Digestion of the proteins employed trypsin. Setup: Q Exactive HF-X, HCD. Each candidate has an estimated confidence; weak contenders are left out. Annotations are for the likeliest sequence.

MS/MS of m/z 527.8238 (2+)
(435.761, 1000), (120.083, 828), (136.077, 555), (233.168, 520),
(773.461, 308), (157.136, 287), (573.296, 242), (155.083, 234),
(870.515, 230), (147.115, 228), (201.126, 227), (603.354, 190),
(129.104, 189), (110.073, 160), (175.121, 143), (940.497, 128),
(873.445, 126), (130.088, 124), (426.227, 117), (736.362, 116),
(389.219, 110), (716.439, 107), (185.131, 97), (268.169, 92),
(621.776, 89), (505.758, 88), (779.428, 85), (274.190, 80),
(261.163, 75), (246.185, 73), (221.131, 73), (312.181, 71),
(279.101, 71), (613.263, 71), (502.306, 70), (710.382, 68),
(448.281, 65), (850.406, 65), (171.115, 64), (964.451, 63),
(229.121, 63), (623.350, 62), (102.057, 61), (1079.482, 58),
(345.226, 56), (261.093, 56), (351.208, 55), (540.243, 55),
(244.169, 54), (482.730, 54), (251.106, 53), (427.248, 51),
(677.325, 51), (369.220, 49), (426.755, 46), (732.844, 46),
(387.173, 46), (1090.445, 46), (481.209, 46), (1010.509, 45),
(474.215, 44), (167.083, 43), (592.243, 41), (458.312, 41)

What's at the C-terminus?
Lysine [K].

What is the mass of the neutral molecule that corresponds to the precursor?
The m/z less the proton mass (1.00728), all multiplied by 2, is 1053.633 Da.

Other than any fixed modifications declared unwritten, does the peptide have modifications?
Negative.

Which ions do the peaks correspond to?
- 147.115: y1
- 389.219: y3
- 502.306: y4
- 603.354: y5
- 716.439: y6
- 773.461: y7
- 870.515: y8
- 435.761: y8^2
- 185.131: b2
- 129.104: y1-18
- 130.088: y1-17
- 426.755: y8-18^2
- 427.248: y8-17^2
- 157.136: a2
- 268.169: LPG internal
- 369.220: PGLT internal

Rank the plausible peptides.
{"ALPGLTINQK": "99%"}